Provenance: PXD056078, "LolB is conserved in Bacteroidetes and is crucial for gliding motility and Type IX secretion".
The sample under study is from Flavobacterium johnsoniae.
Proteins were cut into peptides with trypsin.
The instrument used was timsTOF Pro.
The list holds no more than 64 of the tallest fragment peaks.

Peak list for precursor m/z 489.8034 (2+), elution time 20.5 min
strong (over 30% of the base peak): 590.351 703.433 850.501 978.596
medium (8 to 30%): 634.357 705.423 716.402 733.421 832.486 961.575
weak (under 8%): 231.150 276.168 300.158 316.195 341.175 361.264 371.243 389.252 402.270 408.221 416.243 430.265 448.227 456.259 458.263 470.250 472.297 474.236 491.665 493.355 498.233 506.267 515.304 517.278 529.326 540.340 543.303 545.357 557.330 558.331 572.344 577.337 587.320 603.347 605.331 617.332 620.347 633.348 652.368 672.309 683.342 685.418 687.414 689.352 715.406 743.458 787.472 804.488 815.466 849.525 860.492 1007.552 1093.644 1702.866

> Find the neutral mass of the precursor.
By the relation M = (m/z − 1.00728) × 2, M is 977.592 Da.

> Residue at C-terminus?
Lysine (K)

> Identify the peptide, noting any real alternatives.
KFITSGVVK, probability 99%

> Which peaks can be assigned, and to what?
978.60  p
703.43  y7
850.50  y8
590.35  y6
733.42  b7
634.36  b6
716.40  b7-NH3
832.49  b8
705.42  a7
389.25  b3
617.33  b6-NH3
577.34  b5
276.17  b2
815.47  b8-NH3
685.42  y7-H2O
402.27  y4
572.34  y6-H2O
715.41  b7-H2O
371.24  b3-H2O
361.26  a3
472.30  b4-H2O

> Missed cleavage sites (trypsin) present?
1 skipped, after K1.

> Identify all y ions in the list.
y4, y6, y7 and y8.